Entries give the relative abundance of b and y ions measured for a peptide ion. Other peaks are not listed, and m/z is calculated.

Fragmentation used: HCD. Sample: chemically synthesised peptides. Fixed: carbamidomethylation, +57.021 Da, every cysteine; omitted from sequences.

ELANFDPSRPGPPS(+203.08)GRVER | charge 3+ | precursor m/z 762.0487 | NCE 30
pk 175.119 18 y1
pk 243.134 14 b2
pk 314.171 2 b3
pk 627.826 9 y10(2+)
pk 690.309 17 b6
pk 797.918 100 y13(2+)
pk 855.432 10 y14(2+)
pk 928.966 7 y15(2+)
pk 985.988 15 y16(2+)
pk 1021.506 15 y17(2+)
pk 1055.514 11 b18(2+)

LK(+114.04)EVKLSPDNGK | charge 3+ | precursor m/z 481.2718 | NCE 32
pk 147.113 14 y1
pk 204.134 14 y2
pk 243.140 5 b3(2+)
pk 265.632 20 y5(2+)
pk 309.148 9 y6(2+)
pk 318.177 33 y3
pk 356.229 8 b2
pk 356.721 2 b5(2+)
pk 413.263 7 b6(2+)
pk 429.738 12 y8(2+)
pk 433.204 14 y4
pk 456.779 8 b7(2+)
pk 479.272 7 y9(2+)
pk 485.272 18 b3
pk 530.257 100 y5
pk 543.793 14 y10(2+)
pk 562.819 3 b9(2+)
pk 584.340 23 b4
pk 617.289 76 y6
pk 664.862 37 y11(2+)
pk 730.373 39 y7
pk 825.519 2 b6
pk 858.468 12 y8
pk 912.551 4 b7
pk 957.536 9 y9
pk 1086.579 5 y10

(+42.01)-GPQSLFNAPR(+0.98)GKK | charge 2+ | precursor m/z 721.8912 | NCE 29
pk 147.113 11 y1
pk 197.092 8 b2
pk 325.151 26 b3
pk 332.229 34 y3
pk 412.183 41 b4
pk 525.267 10 b5
pk 586.367 38 y5
pk 657.404 21 y6
pk 672.375 59 y12(2+)
pk 771.447 43 y7
pk 857.415 30 b8
pk 918.516 100 y8
pk 1031.600 34 y9
pk 1118.632 44 y10

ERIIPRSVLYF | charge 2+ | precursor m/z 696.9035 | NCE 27
pk 166.086 13 y1
pk 286.151 9 b2
pk 329.150 14 y2
pk 383.240 4 b6(2+)
pk 399.235 2 b3
pk 426.756 2 b7(2+)
pk 442.234 3 y3
pk 476.290 5 b8(2+)
pk 512.319 5 b4
pk 532.832 11 b9(2+)
pk 614.364 22 b10(2+)
pk 632.382 100 y10(2+)
pk 881.488 14 y7
pk 994.572 4 y8
pk 1107.656 17 y9